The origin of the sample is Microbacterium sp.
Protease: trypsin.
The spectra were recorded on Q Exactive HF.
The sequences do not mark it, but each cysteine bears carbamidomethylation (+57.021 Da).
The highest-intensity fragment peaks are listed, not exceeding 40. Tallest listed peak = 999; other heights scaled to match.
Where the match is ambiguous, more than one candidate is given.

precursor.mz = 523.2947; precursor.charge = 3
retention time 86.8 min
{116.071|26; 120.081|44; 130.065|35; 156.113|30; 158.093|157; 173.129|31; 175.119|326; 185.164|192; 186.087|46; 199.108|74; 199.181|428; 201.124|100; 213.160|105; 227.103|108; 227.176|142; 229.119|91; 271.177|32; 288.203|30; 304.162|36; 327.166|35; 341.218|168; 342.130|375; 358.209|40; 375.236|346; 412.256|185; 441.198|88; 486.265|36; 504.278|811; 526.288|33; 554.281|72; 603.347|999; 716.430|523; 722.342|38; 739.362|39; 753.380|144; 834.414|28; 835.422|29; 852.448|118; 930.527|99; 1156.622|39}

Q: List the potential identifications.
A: LINAPEDVLVESLR (prob. 99%)

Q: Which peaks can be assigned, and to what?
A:
  603.347 y5
  504.278 y4
  716.430 y6
  199.181 a2
  342.130 PED internal
  375.236 y3
  175.119 y1
  185.164 VL-CO internal
  412.256 b4
  341.218 b3
  158.093 y1-NH3
  753.380 b7
  227.176 b2
  852.448 b8
  227.103 PE internal
  213.160 VL internal
  201.124 SL internal
  930.527 y8
  229.119 VE internal
  441.198 PEDV internal
  199.108 PE-CO internal
  554.281 PEDVL internal
  186.087 NA internal
  358.209 y3-NH3
  1156.622 y10
  486.265 y4-H2O
  271.177 y2-NH3
  173.129 SL-CO internal
  288.203 y2
  835.422 b8-NH3

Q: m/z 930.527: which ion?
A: The ion y8 gives the peak at m/z 930.527; it corresponds to the last 8 residues (DVLVESLR), charge 1+.

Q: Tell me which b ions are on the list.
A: b2, b3, b4, b7 and b8.

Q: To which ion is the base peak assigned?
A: m/z: 603.347 | Ion: y5 | Description: the last 5 residues (VESLR), charge 1+

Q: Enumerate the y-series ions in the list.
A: y1, y2, y3, y4, y5, y6, y8 and y10.